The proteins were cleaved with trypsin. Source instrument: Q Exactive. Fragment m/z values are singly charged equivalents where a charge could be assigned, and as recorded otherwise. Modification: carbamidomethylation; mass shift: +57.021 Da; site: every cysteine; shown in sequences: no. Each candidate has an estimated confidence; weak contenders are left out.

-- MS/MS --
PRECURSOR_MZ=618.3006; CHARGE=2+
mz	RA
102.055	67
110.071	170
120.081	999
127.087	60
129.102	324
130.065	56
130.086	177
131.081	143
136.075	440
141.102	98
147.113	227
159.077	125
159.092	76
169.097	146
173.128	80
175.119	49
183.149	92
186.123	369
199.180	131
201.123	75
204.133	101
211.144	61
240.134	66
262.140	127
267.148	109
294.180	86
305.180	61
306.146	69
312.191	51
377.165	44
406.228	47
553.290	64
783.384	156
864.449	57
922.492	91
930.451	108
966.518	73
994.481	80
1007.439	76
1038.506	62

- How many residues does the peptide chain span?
  The peptide has 11 residues.

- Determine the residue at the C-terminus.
  Lysine [K].

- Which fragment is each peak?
  147.113: y1, 204.133: y2, 305.180: y3, 406.228: y4, 553.290: y5, 783.384: y7, 930.451: y8, 159.077: b2, 306.146: b3, 129.102: y1-H2O, 130.086: y1-NH3, 186.123: y2-H2O, 131.081: a2, 102.055: imm. E, 120.081: imm. F

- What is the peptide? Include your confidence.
  SAFFTEFTTGK (99%)

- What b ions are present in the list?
  b2 and b3.

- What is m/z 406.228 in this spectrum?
  m/z 406.228 is labelled y4, which refers to the last 4 residues (TTGK), charge 1+.

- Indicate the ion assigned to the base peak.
  The peak at m/z 120.081 belongs to imm. F, i.e. the immonium ion of phenylalanine.